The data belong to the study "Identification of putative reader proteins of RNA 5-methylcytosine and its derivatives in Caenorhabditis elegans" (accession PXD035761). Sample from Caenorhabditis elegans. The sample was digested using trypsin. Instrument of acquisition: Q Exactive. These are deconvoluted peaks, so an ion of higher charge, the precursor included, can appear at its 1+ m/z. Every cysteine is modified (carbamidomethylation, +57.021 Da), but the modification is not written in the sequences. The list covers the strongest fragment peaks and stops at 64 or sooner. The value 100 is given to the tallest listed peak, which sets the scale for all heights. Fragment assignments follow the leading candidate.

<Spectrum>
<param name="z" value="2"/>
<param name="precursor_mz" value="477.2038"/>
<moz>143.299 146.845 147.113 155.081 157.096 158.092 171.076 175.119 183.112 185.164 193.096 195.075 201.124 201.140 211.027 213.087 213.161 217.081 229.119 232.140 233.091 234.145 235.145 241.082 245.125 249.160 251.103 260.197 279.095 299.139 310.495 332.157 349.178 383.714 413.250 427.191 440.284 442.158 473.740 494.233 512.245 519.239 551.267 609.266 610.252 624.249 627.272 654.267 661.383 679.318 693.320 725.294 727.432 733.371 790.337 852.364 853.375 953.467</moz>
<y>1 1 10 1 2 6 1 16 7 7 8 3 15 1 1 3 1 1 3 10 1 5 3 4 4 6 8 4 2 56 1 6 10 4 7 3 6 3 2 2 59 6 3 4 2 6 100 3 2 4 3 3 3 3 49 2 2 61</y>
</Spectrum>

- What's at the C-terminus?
  R, that is, arginine.

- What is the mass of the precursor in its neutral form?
  Evaluating 2 × (m/z − 1.00728) gives 952.393 Da.

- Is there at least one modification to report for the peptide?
  No modification to report.

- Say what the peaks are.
  175.119: y1, 349.178: y3, 512.245: y4, 627.272: y5, 790.337: y6, 442.158: b3, 158.092: y1-NH3, 245.125: y2-NH3, 332.157: y3-NH3, 494.233: y4-H2O, 609.266: y5-H2O, 610.252: y5-NH3, 299.139: a2, 233.091: internal-YS-H2O, 251.103: internal-YS, 279.095: internal-YD

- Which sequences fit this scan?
  YYDYSSR - almost certain, 99%

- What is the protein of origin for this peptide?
  Uterine Lumin Expressed/locailized (ule-5, Q9XWT3), residues 50 to 56.